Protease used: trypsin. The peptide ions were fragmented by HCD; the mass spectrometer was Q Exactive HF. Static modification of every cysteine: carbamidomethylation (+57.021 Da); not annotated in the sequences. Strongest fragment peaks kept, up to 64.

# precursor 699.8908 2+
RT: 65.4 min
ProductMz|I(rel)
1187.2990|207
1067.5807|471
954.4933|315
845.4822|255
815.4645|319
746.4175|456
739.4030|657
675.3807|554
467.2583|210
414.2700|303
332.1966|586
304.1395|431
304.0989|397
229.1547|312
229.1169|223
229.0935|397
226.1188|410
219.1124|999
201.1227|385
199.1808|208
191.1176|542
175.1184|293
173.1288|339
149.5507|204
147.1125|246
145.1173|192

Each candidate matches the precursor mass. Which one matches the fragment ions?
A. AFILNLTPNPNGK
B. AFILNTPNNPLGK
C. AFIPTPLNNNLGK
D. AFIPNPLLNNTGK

(B)

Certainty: firm
Labelled peaks: 219.1124 b2, 739.4030 y7, 332.1966 b3, 191.1176 a2, 1067.5807 y10, 229.0935 int(NN), 954.4933 y9, 414.2700 y4, 147.1125 y1